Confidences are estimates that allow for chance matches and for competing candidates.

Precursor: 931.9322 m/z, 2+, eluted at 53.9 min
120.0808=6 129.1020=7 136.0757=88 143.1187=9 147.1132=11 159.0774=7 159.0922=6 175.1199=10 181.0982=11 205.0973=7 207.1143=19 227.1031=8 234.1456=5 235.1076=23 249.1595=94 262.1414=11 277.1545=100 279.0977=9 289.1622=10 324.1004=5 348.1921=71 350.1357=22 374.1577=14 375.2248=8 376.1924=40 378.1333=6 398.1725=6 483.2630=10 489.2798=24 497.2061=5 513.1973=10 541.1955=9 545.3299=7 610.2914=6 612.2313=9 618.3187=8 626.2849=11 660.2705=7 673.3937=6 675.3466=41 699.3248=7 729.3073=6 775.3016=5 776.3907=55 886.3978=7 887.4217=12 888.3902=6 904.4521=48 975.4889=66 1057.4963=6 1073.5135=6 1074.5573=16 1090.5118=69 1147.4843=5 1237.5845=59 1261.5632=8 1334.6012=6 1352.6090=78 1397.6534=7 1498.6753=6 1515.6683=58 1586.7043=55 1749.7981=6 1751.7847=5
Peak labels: 175.12: y_1 +R, 289.16: y_2 +N, 376.19: y_3 +S, 489.28: y_4 +I, 618.32: y_5 +E, 675.35: y_6 +G, 776.39: y_7 +T, 904.45: y_8 +Q, 975.49: y_9 +A, 1090.51: y_10 +D, 1237.58: y_11 +F, 1352.61: y_12 +D, 1515.67: y_13 +Y, 1586.70: y_14 +A, 1749.80: y_15 +Y, 277.15: b_2 +IY, 348.19: b_3 +A, 626.28: b_5 +YD, 888.39: b_7 +FD, 887.42: y_8-NH3, 610.29: y_11-H2O²⁺, 1334.60: y_12-H2O, 249.16: a_2, 159.08: int TG, 207.11: int YA-CO, 235.11: int YA, 279.10: int YD, 350.14: int AYD, 378.13: int DFD, 398.17: int YAY, 497.21: int AYDF, 513.20: int YAYD, 541.20: int YDFD, 120.08: immonium F, 136.08: immonium Y
Proposed peptide: IYAYDFDAQTGEISNR
Confidence: 99%
PTMs: none | Monoisotopic mass: 1861.8483 Da | Precursor error: +0.9 ppm | Bonds covered: 15 of 15 | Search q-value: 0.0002 | Protein match: DNA, SC023 (AO090023000696, Q2UGV4) | Protein's organism: Aspergillus oryzae | Residues whose order the peaks leave open: none

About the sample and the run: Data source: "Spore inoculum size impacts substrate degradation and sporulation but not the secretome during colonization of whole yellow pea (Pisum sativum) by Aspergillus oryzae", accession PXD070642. The study covers Lathyrus oleraceus and Aspergillus oryzae RIB40. Recorded for this sample: material: aqueous extract of colonized pea; time: 7 days; medium: whole yellow pea (solid-state fermentation). The enzyme used for digestion was trypsin. Analysis was carried out on Orbitrap Exploris 480.